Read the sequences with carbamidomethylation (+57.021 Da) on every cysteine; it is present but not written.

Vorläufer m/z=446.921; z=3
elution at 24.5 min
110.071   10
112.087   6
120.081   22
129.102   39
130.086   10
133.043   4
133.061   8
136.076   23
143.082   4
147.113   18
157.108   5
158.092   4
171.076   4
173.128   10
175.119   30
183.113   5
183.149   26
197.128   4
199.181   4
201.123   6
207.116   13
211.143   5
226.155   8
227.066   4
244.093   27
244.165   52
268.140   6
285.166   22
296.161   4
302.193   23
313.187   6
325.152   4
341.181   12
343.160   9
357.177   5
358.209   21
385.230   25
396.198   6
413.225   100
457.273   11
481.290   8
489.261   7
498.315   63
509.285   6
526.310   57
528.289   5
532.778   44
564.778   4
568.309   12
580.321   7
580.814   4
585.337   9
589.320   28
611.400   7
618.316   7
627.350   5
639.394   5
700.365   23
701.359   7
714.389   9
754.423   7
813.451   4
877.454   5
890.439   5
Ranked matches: {"RQQLLDQVNPK": "firm, 99%"}
Molecular formula: C57H99N19O18 | Monoisotopic mass: 1337.7415 Da | Matched intensity: 62% | Backbone bonds with an ion: 9 of 10 | Neutral mass: 1337.741 Da
Annotated peaks: 112.087 immonium R-17 | 129.102 y1-18 | 130.086 y1-17 | 147.113 y1 | 207.116 b3(2+) | 226.155 y2-18 | 244.093 DQ internal | 244.165 y2 | 268.140 b2-17 | 285.166 b2 | 341.181 y3-17 | 343.160 DQV internal | 357.177 LDQ internal | 358.209 y3 | 385.230 a3 | 396.198 b3-17 | 413.225 b3 | 457.273 y4 | 498.315 a4 | 509.285 b4-17 | 526.310 b4 | 568.309 y5-17 | 585.337 y5 | 611.400 a5 | 639.394 b5 | 700.365 y6 | 754.423 b6 | 813.451 y7

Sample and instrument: Sample conditions: run type: standard. Fragmentation type: HCD. Material: synthetic peptides.